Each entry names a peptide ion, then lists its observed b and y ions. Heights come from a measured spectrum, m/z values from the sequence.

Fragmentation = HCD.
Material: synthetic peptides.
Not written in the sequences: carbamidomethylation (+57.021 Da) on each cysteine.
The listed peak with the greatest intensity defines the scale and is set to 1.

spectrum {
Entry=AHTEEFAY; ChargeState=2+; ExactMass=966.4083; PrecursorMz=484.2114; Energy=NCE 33
m/z,Height,ion
786.342,0.09,b(7)+
715.305,0.23,b(6)+
568.236,0.31,b(5)+
439.194,0.07,b(4)+
310.151,0.10,b(3)+
253.118,0.11,y(2)+
209.103,0.20,b(2)+
182.081,1.00,y(1)+
}

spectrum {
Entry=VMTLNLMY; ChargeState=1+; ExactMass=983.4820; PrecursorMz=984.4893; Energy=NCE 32
m/z,Height,ion
672.375,0.80,b(6)+
559.291,0.59,b(5)+
445.248,0.26,b(4)+
332.164,1.00,b(3)+
313.122,0.34,y(2)+
231.116,0.75,b(2)+
}

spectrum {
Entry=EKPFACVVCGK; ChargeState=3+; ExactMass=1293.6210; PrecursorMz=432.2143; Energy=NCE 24
m/z,Height,ion
940.438,0.02,y(8)+
832.402,0.02,b(7)+
793.370,0.05,y(7)+
733.334,0.06,b(6)+
722.332,0.22,y(6)+
583.296,0.05,y(10)++
573.303,0.05,b(5)+
562.302,0.61,y(5)+
519.249,0.10,y(9)++
502.266,0.02,b(4)+
463.233,1.00,y(4)+
397.188,0.01,y(7)++
367.171,0.02,b(6)++
364.165,0.46,y(3)+
361.670,0.13,y(6)++
281.655,0.04,y(5)++
258.145,0.04,b(2)+
232.120,0.05,y(4)++
204.134,0.11,y(2)+
147.113,0.16,y(1)+
}

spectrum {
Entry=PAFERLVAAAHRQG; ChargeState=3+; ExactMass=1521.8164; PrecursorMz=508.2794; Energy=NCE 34
m/z,Height,ion
922.522,0.03,y(9)+
813.462,0.10,b(7)+
809.438,0.03,y(8)+
714.393,0.18,b(6)+
713.389,1.00,y(13)++
710.369,0.31,y(7)+
677.871,0.61,y(12)++
639.332,0.23,y(6)+
604.336,0.10,y(11)++
568.295,1.00,y(5)+
539.815,0.07,y(10)++
497.258,0.12,y(4)+
445.208,0.05,b(4)+
442.753,0.08,b(8)++
407.235,0.06,b(7)++
405.222,0.10,y(8)++
360.199,0.04,y(3)+
357.700,0.08,b(6)++
320.170,0.06,y(6)++
316.166,0.14,b(3)+
301.158,0.06,b(5)++
284.651,0.09,y(5)++
249.133,0.05,y(4)++
204.098,0.18,y(2)+
169.097,0.27,b(2)+
}

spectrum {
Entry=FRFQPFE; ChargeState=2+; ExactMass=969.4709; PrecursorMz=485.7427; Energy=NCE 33
m/z,Height,ion
823.425,0.11,b(6)+
579.304,1.00,b(4)+
451.245,0.08,b(3)+
392.182,0.13,y(3)+
338.682,0.07,b(5)++
304.177,0.08,b(2)+
295.129,0.10,y(2)+
290.156,0.12,b(4)++
148.060,0.16,y(1)+
}

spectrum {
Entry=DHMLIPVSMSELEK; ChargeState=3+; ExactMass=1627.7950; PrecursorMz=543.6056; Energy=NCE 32
m/z,Height,ion
1019.508,0.06,y(9)+
922.455,0.10,y(8)+
893.455,0.01,b(8)+
823.387,0.70,y(7)+
806.423,0.03,b(7)+
736.355,0.13,y(6)+
707.354,0.04,b(6)+
610.302,1.00,b(5)+
605.314,0.28,y(5)+
518.282,0.04,y(4)+
510.258,0.12,y(9)++
497.218,0.72,b(4)+
389.239,0.09,y(3)+
384.134,0.36,b(3)+
354.181,0.08,b(6)++
305.655,0.02,b(5)++
276.155,0.06,y(2)+
253.093,0.14,b(2)+
147.113,0.04,y(1)+
}

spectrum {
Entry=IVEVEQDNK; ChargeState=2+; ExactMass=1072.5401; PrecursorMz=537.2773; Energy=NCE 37
m/z,Height,ion
960.463,0.23,y(8)+
861.395,0.72,y(7)+
732.352,0.40,y(6)+
633.284,0.47,y(5)+
504.241,0.36,y(4)+
441.271,0.02,b(4)+
376.183,0.51,y(3)+
342.202,0.27,b(3)+
261.156,0.84,y(2)+
213.160,1.00,b(2)+
147.113,0.09,y(1)+
}

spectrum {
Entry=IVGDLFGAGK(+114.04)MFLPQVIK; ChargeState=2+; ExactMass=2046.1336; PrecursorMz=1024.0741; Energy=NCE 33
m/z,Height,ion
1549.856,0.23,y(13)+
1463.771,0.05,b(13)+
1402.787,0.52,y(12)+
1350.688,0.06,b(12)+
1345.766,0.14,y(11)+
1274.729,0.36,y(10)+
1217.708,0.08,y(9)+
1072.579,0.06,b(10)+
975.570,0.27,y(8)+
917.998,0.07,y(16)++
844.529,0.19,y(7)+
831.974,0.05,y(14)++
775.432,0.10,y(13)++
773.419,0.04,b(8)+
697.461,0.19,y(6)+
645.361,0.05,b(6)+
584.377,1.00,y(5)+
498.292,0.08,b(5)+
385.208,0.35,b(4)+
359.265,0.07,y(3)+
270.181,0.04,b(3)+
260.197,0.08,y(2)+
213.160,0.19,b(2)+
147.113,0.11,y(1)+
}

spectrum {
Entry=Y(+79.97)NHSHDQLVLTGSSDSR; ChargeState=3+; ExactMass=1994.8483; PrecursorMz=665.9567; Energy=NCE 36
m/z,Height,ion
1174.468,0.04,b(9)+
1075.399,0.08,b(8)+
1034.548,0.03,y(10)+
962.315,0.16,b(7)+
921.464,0.16,y(9)+
834.257,0.17,b(6)+
822.395,0.48,y(8)+
719.230,0.01,b(5)+
709.311,0.50,y(7)+
608.263,0.30,y(6)+
587.737,0.06,b(9)++
582.171,0.02,b(4)+
551.242,0.05,y(5)+
538.203,0.37,b(8)++
495.139,0.03,b(3)+
481.661,1.00,b(7)++
464.210,0.03,y(4)+
417.632,0.16,b(6)++
360.118,0.01,b(5)++
358.080,0.01,b(2)+
262.151,0.42,y(2)+
175.119,0.08,y(1)+
}